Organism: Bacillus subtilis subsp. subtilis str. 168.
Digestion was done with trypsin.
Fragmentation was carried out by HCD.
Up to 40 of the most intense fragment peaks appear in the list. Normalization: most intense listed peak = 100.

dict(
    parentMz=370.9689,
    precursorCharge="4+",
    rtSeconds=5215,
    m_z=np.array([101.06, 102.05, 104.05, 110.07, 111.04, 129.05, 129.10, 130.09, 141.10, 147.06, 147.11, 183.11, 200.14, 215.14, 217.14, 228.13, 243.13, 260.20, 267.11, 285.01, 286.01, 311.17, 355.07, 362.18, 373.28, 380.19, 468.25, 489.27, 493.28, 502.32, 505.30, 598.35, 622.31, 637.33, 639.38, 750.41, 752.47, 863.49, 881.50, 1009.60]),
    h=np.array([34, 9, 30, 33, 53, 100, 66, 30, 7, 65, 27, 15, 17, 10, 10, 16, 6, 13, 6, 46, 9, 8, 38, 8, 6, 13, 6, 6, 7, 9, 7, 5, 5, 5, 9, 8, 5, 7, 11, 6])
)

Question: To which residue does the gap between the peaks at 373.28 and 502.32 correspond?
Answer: For a gap of 129.04, the match is glutamate (E), with residue mass 129.04.

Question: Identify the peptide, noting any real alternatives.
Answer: MLNIKEIHELIK (99%)

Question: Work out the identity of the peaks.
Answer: 147.11 y1 +K; 260.20 y2 +I; 373.28 y3 +L; 502.32 y4 +E; 639.38 y5 +H; 752.47 y6 +I; 881.50 y7 +E; 1009.60 y8 +K; 505.30 y8(2+); 129.10 y1-18; 130.09 y1-17; 863.49 y7-18; 217.14 a2; 362.18 internal-EIH-18; 380.19 internal-EIH; 493.28 internal-IHEL; 102.05 Imm-E; 104.05 Imm-M; 110.07 Imm-H